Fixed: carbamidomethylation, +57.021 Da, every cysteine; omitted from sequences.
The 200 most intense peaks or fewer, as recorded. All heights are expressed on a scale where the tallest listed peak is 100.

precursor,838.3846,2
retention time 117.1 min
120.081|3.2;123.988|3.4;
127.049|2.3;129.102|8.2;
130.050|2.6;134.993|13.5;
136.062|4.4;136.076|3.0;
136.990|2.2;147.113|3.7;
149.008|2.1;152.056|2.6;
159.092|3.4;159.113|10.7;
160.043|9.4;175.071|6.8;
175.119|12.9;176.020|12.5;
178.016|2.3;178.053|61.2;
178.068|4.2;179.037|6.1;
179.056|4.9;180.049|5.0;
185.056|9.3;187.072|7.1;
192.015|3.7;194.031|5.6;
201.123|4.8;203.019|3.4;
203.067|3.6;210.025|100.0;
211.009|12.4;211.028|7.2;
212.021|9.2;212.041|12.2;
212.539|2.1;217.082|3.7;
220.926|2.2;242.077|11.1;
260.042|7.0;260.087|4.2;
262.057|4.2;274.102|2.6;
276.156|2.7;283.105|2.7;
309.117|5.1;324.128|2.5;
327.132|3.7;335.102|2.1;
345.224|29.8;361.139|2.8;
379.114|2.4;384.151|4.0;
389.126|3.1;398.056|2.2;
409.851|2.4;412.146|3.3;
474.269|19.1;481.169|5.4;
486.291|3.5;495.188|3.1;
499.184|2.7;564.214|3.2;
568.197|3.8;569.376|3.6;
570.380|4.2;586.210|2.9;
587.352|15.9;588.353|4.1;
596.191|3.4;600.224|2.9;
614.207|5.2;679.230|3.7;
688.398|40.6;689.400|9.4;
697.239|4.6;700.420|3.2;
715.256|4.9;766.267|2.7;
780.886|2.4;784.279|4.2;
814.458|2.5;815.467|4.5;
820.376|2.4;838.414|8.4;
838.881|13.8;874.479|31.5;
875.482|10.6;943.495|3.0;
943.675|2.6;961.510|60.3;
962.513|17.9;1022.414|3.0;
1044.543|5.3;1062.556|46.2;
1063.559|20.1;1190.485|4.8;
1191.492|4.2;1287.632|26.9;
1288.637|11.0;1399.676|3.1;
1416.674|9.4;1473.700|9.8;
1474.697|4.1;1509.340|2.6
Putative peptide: DSGEN[Ammonia-loss]GATSWTLEGLR
Match confidence: 70%
Competing matches: n/a
Precursor neutral mass: 1674.755 Da
Fragment assignments: imm. W (159.092), a2 (175.071), y1 (175.119), b2-18 (185.056), internal-GE (187.072), b2 (203.067), b3-18 (242.077), b3 (260.087), internal-SGE (274.102), internal-N[Ammonia-loss]GAT (327.132), y3 (345.224), b4 (389.126), y4 (474.269), a7 (586.210), y5 (587.352), y5+i (588.353), b7-18 (596.191), b7 (614.207), y6 (688.398), y6+i (689.400), b8-18 (697.239), b8 (715.256), b9-18 (784.279), y7 (874.479), y7+i (875.482), y8-18 (943.495), y8 (961.510), y8+i (962.513), y9-18 (1044.543), y9 (1062.556), y9+i (1063.559), y12 (1287.632), y12+i (1288.637), y13 (1416.674), y14 (1473.700), y14+i (1474.697)

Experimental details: organism=Drosophila melanogaster. Recorded for this sample: material: whole adult flies; extract: anti-GFP immunoprecipitate. The digest was prepared with trypsin. Instrument: Q Exactive.